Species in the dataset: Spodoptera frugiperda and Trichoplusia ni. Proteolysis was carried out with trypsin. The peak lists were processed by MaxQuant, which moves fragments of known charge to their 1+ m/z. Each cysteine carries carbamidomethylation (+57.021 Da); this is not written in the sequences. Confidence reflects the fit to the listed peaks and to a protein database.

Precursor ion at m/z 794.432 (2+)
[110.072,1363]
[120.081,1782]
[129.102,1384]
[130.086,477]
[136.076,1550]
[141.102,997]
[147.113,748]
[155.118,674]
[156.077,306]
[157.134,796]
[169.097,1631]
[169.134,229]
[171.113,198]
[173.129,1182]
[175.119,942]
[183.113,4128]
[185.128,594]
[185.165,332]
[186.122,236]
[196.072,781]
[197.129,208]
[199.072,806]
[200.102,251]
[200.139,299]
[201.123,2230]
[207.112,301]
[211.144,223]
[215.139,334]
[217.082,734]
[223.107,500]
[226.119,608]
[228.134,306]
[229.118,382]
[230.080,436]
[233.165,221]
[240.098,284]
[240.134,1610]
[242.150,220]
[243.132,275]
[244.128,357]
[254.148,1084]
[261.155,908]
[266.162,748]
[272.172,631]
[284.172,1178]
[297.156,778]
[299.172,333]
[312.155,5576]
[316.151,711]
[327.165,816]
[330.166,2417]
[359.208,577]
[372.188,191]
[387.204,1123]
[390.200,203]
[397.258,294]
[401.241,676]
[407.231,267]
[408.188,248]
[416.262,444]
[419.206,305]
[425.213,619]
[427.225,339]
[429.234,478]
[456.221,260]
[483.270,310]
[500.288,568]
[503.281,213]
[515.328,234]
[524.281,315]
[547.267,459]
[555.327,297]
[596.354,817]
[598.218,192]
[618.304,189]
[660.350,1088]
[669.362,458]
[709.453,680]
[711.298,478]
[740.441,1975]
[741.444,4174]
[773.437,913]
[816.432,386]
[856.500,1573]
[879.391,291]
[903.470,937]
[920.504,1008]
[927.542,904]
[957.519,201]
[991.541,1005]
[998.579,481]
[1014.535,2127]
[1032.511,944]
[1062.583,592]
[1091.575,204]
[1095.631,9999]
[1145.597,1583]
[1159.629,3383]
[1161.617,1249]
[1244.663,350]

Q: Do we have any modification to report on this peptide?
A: Yes, the peptide carries oxidation on M12.

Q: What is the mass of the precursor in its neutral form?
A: 1586.849 Da, the result of (m/z minus 1.00728) times 2.

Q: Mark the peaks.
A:
- y(1), 175.119
- y(2), 272.172
- y(3), 419.206
- y(4), 547.267
- y(5), 660.350
- y(6), 773.437
- y(7), 920.504
- y(8), 991.541
- y(9), 1062.583
- y(10), 1159.629
- b(2), 201.123
- b(3), 330.166
- b(4), 429.234
- y(4)-CH4SO, 483.270
- y(5)-CH4SO, 596.354
- y(7)-CH4SO, 856.500
- y(7)-NH3, 903.470
- y(8)-CH4SO, 927.542
- y(9)-CH4SO, 998.579
- y(10)-CH4SO, 1095.631
- b(2)-H2O, 183.113
- b(3)-H2O, 312.155
- a(2), 173.129
- a(4), 401.241
- int(PAA), 240.134
- int(SEV), 316.151
- int(PAAF), 387.204
- int(PAAFI), 500.288
- immonium F, 120.081

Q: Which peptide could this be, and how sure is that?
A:
1. LSEVPAAFIIQM[Oxidation]PR: firm

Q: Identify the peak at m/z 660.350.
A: The peak at m/z 660.350 is assigned to y(5), which represents the last 5 residues (IQMPR), charge 1+.

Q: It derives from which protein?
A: ubiquitinyl hydrolase 1 (LOC118273172, A0A9R0DAH0, Spodoptera frugiperda), residues 418 to 431 (shared; other genes: 2).

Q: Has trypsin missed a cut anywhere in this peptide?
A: None present.